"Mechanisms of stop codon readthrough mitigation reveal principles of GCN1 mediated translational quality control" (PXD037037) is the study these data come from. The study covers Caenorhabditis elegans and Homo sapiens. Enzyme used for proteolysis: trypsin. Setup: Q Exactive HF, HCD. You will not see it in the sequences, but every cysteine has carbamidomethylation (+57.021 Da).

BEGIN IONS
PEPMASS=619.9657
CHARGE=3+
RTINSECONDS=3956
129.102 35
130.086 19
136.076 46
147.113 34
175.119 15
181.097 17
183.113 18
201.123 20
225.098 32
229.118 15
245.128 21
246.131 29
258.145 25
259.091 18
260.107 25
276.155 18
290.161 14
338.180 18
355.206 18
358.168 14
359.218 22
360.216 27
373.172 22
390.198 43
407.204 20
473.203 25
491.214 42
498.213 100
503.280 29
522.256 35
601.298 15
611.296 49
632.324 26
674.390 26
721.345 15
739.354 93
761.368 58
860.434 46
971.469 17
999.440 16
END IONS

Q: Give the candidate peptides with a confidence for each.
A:
- HSLCLQMQVEELNEK, 99%

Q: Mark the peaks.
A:
129.10	y(1)-H2O
130.09	y(1)-NH3
147.11	y(1)
183.11	int SL-H2O
201.12	int SL
225.10	b(2)
229.12	int VE
258.15	y(2)-H2O
259.09	int EE
260.11	int QM
276.16	y(2)
338.18	b(3)
373.17	y(3)-NH3
390.20	y(3)
491.21	b(8)-NH3 2+
498.21	b(4)
503.28	y(4)
611.30	b(5)
632.32	y(5)
721.35	b(6)-H2O
739.35	b(6)
761.37	y(6)
860.43	y(7)
971.47	y(8)-NH3